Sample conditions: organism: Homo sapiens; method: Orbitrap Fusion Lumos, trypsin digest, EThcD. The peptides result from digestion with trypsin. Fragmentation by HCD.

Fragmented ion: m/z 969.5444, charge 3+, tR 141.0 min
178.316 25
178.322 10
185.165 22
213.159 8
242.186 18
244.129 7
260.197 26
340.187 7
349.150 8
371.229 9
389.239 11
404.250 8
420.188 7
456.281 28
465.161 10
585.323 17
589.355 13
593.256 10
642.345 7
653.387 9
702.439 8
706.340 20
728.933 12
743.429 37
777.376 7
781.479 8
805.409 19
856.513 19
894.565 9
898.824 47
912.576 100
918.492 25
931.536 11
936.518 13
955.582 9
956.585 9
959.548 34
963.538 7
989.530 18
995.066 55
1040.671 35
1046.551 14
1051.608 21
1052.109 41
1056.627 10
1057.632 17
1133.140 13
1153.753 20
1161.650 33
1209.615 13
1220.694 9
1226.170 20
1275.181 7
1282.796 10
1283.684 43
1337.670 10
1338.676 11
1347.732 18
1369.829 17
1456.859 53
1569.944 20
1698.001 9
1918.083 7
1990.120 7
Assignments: {"260.197": "y_2 +LK", "389.239": "y_3 +E", "589.355": "y_5 +SI", "702.439": "y_6 +L", "912.576": "y_8 +PL", "1040.671": "y_9 +K", "1153.753": "y_10 +I", "1282.796": "y_11 +E", "1369.829": "y_12 +S", "1456.859": "y_13 +S", "728.933": "y_13²⁺", "1569.944": "y_14 +I", "1698.001": "y_15 +Q", "1918.083": "y_17 +GY", "959.548": "y_17²⁺", "995.066": "y_18²⁺ +A", "1051.608": "y_19²⁺ +I", "1133.140": "y_20²⁺ +Y", "1161.650": "y_21²⁺ +G", "1226.170": "y_22²⁺ +E", "1283.684": "y_23²⁺ +D", "1347.732": "y_24²⁺ +K", "898.824": "y_24³⁺", "936.518": "y_25³⁺ +L", "213.159": "b_2 +VL", "456.281": "b_4 +KD", "585.323": "b_5 +E", "642.345": "b_6 +G", "805.409": "b_7 +Y", "918.492": "b_8 +I", "989.530": "b_9 +A", "1046.551": "b_10 +G", "1209.615": "b_11 +Y", "1337.670": "b_12 +Q", "242.186": "y_2-H2O", "371.229": "y_3-H2O", "894.565": "y_8-H2O", "1275.181": "y_23-NH3²⁺", "185.165": "a_2", "963.538": "p-H2O³⁺", "244.129": "KD internal", "349.150": "GYQ internal", "420.188": "AGYQ internal", "465.161": "DEGY internal", "653.387": "PLLSIE internal", "1052.109": "y_19²⁺ 13C", "1338.676": "b_12 13C"}
Assignment: VLKDEGYIAGYQISSEIKPLLSIELK
Confidence: high, 99%
Not ruled out: none
Modifications: none
Theoretical neutral mass: 2905.6052 Da
Error: +2.1 ppm
Matched intensity: 81%
Order taken from the database: P19-L20, S22-I23, L25-K26